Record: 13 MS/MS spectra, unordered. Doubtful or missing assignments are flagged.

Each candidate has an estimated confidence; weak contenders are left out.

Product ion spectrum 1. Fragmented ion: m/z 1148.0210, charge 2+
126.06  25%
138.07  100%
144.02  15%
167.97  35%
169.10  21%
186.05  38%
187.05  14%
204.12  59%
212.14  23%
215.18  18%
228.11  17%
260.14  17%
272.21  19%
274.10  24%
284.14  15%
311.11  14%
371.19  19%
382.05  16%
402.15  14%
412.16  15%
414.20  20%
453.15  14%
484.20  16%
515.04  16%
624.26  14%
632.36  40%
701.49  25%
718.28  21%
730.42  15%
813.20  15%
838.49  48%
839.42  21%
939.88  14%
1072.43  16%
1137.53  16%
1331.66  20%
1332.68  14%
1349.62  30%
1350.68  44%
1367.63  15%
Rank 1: not identified

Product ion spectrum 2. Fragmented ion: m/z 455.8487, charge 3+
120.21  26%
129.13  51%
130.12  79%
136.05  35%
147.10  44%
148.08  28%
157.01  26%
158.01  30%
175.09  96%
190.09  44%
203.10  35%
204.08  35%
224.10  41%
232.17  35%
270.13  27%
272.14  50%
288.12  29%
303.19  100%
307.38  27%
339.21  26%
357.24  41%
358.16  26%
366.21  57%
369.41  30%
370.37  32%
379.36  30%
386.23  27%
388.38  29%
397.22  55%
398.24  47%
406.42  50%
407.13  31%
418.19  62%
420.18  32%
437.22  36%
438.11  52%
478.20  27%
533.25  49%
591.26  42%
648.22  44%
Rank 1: KS(ph)STSFDDDAGR (very low); alternatively KSS(ph)TSFDDDAGR (very low); alternatively KSSTS(ph)FDDDAGR (very low); alternatively KSST(ph)SFDDDAGR (very low)
Localization is not certain.
Labelled peaks, assuming the first: y3 = 303.19; y1 = 175.09; y4 = 418.19; y5 = 533.25; y6 = 648.22; y2 = 232.17; b4-H3PO4 = 386.23; imm F = 120.21

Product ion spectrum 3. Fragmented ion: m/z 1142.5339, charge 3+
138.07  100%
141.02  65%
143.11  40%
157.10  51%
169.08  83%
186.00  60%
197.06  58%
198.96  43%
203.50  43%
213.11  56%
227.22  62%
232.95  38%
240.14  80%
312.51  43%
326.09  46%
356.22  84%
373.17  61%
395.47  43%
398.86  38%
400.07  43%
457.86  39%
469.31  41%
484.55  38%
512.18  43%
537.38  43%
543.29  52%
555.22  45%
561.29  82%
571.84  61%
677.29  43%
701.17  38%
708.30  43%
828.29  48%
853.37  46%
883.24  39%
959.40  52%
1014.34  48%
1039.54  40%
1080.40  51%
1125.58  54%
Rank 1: not identified

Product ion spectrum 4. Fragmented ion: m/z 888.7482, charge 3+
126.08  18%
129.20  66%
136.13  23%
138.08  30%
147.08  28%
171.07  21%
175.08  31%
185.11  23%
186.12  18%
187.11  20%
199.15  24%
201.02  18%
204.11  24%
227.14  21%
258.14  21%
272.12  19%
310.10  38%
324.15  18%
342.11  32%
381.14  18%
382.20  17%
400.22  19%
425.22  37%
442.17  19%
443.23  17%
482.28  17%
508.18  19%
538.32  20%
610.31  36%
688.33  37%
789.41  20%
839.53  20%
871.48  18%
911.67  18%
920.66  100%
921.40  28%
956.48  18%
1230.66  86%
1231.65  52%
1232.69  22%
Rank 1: no reliable match

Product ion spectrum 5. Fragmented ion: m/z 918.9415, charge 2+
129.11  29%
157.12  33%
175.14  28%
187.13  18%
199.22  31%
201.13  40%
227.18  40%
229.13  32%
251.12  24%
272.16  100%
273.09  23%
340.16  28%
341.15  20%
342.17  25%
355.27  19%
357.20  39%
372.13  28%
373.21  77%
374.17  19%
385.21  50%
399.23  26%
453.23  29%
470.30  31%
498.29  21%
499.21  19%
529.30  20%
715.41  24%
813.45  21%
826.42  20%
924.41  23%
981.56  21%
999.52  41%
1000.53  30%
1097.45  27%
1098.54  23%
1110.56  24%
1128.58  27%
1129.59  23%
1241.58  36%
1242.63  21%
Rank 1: GVDLLLEGVQGESS(ph)PTR (fairly high); alternatively GVDLLLEGVQGES(ph)SPTR (very low)
Localization is not certain.
Matched intensity: 63%
Labelled peaks, assuming the first: b3 = 272.16; y3 = 373.21; b4 = 385.21; y10-H3PO4 = 999.52; a4 = 357.20; y12-H3PO4 = 1241.58; b2 = 157.12; a5 = 470.30; y10-H3PO4 isotope = 1000.53; a2 = 129.11; y1 = 175.14; y11-H3PO4 = 1128.58; y10 = 1097.45; y7-H3PO4 = 715.41; y10 isotope = 1098.54; y11-H3PO4 isotope = 1129.59; y8-NH3 = 924.41; y12-H3PO4 isotope = 1242.63; y7 = 813.45; b5 = 498.29; y5-H3PO4 = 529.30; y3 isotope = 374.17; y3-H2O = 355.27

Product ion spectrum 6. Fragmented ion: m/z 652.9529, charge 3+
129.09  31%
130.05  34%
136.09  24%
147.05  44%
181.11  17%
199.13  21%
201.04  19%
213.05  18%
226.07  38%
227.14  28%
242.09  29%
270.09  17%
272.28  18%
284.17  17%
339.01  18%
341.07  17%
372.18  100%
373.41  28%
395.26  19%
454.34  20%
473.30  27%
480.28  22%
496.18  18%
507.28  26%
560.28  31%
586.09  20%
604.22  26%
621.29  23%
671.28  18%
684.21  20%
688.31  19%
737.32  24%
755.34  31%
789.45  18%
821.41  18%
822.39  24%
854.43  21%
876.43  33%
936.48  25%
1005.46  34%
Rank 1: AES(ph)PETSAVESTQSTPQK (fairly high); alternatively AESPETS(ph)AVESTQSTPQK (very low); alternatively AESPET(ph)SAVESTQSTPQK (very low)
Localization is not certain.
Matched intensity: 52%
Labelled peaks, assuming the first: y3 = 372.18; y1 = 147.05; y9 = 1005.46; y1-NH3 = 130.05; y8 = 876.43; y5 = 560.28; b8-H3PO4 = 755.34; y1-H2O = 129.09; y4 = 473.30; b9-H3PO4 = 854.43; b7-H3PO4 = 684.21; b2 = 201.04; y6 = 688.31; y7^2+ = 395.26; y6-NH3 = 671.28; y7 = 789.45; b5-H3PO4 = 496.18; b3-H3PO4 = 270.09

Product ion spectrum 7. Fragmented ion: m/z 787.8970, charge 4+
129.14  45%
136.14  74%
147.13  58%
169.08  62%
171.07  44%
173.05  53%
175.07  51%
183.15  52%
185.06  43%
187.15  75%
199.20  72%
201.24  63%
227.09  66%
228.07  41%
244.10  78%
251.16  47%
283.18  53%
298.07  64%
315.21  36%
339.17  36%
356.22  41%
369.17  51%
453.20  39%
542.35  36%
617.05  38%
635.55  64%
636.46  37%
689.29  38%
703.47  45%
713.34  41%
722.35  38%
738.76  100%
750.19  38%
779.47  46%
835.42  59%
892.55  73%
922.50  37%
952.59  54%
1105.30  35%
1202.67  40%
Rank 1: unknown

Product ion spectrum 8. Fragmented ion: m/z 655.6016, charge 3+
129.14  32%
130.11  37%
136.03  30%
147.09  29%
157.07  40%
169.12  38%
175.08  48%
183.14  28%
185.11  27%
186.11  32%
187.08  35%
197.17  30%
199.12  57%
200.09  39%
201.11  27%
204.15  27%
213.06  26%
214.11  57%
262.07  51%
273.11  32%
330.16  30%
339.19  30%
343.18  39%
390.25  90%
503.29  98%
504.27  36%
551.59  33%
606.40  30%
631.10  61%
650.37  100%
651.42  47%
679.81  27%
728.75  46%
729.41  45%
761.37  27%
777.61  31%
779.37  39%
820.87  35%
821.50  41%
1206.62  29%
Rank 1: no confident match

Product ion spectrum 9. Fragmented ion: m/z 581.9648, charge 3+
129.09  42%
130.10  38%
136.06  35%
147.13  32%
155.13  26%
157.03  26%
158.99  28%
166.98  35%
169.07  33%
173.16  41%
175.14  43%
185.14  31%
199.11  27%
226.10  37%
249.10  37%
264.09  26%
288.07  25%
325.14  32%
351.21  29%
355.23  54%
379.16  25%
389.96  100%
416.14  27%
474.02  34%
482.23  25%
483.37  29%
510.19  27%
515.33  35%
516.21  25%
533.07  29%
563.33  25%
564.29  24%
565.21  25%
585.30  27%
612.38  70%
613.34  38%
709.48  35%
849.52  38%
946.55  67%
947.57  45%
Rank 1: no confident match

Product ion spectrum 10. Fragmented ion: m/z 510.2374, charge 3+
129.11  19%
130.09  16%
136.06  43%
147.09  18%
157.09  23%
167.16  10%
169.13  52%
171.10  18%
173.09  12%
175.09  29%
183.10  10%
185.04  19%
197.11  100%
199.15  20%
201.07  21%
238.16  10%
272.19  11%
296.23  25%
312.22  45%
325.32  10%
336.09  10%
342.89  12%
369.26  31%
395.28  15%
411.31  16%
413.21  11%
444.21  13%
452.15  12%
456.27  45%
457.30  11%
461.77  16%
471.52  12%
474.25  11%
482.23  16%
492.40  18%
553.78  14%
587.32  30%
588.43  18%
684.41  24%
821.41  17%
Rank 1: SPAS(ph)PTSPHMPALR (medium); alternatively S(ph)PASPTSPHMPALR (very low)
Localization is not certain.
Labelled peaks, assuming the first: y4 = 456.27; y5 = 587.32; y1 = 175.09; a2 or y1-H2O = 157.09; b2 = 185.04; y7 = 821.41; y7^2+ = 411.31; y10^2+ = 553.78; b9^2+ = 471.52; y4 isotope = 457.30; b3-H2O = 238.16

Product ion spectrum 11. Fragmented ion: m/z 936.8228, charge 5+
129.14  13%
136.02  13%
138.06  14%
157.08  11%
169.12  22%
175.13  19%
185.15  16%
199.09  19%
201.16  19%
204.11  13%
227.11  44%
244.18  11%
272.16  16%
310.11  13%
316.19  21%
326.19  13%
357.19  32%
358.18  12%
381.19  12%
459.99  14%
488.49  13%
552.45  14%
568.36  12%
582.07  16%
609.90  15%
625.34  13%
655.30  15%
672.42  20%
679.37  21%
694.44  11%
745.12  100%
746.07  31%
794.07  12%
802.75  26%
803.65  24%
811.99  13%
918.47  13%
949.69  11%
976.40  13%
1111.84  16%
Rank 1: unknown

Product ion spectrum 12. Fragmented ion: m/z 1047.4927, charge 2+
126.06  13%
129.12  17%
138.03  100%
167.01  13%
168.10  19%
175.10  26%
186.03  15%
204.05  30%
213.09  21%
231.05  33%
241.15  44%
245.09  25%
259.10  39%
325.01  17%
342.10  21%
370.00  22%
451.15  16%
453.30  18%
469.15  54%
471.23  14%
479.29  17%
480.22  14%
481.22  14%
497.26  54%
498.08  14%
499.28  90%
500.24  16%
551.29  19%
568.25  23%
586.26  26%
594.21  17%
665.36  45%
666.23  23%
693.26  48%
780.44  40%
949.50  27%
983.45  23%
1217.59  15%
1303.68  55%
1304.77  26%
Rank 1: no reliable match

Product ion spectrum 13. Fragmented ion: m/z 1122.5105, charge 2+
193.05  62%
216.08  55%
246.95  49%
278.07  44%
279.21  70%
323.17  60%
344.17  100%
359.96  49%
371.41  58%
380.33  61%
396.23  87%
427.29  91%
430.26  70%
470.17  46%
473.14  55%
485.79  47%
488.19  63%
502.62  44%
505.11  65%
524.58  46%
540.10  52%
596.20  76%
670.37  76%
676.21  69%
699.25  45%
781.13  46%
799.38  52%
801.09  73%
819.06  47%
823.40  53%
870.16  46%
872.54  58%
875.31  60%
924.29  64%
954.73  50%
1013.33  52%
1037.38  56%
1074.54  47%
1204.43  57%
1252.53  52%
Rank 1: no peptide assigned

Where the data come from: Sample source (organism): Mus musculus. Instrument: Orbitrap Fusion Lumos. The fragment scans are low resolution (about ±0.5 m/z).